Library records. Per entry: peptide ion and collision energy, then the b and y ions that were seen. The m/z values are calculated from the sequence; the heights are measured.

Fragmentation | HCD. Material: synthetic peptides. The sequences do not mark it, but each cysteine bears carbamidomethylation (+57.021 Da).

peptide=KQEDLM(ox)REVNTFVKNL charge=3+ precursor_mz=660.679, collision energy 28
132.102 12 y1
246.145 61 y2
257.161 6 b2
374.240 47 y3
386.203 4 b3
459.229 3 b7 2+
473.308 10 y4
501.230 12 b4
523.750 3 b8 2+
573.285 11 b9 2+
614.314 2 b5
620.377 4 y5
630.306 11 b10 2+
680.830 31 b11 2+
683.861 2 y11 2+
754.364 63 b12 2+
797.917 7 y13 2+
803.898 100 b13 2+
835.467 5 y7
862.438 25 y14 2+
867.946 38 b14 2+
917.451 4 b7
926.467 25 y15 2+

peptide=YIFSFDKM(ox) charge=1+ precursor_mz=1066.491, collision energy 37
166.053 17 y1
277.155 100 b2
294.148 35 y2
409.175 16 y3
424.223 15 b3
511.255 9 b4
556.244 5 y4
643.276 5 y5

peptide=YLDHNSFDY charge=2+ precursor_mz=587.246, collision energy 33
182.081 100 y1
265.124 1 b4 2+
277.155 5 b2
297.108 46 y2
322.145 1 b5 2+
365.661 2 b6 2+
392.182 2 b3
444.177 1 y3
496.709 4 b8 2+
529.241 19 b4
643.283 26 b5
730.315 33 b6
782.310 2 y6
877.384 11 b7
897.337 5 y7
992.411 33 b8
1010.421 4 y8

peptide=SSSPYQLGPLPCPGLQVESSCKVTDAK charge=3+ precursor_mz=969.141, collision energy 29
218.150 32 y2
434.225 15 y4
650.278 16 b6
763.362 23 b7
809.909 43 y15 2+
820.384 17 b8
938.451 100 y17 2+
995.483 26 y9
1043.519 46 y19 2+
1072.030 94 y20 2+
1124.525 20 y10
1128.572 27 y21 2+
1223.594 15 y11
1351.652 13 y12
1618.811 20 y15

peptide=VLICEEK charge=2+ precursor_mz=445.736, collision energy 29
147.113 2 y1
213.160 27 b2
276.155 7 y2
326.244 1 b3
339.660 6 y5 2+
396.202 3 y6 2+
405.198 6 y3
565.229 33 y4
678.313 100 y5
791.397 34 y6

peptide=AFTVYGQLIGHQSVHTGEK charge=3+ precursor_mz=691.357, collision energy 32
147.113 24 y1
219.113 30 b2
320.160 21 b3
333.177 7 y3
434.225 7 y4
571.283 19 y5
653.349 7 y12 2+
745.889 41 y14 2+
827.421 100 y15 2+
876.955 27 y16 2+
885.442 7 y8
927.479 35 y17 2+
1079.523 41 y10
1192.607 16 y11
1305.691 6 y12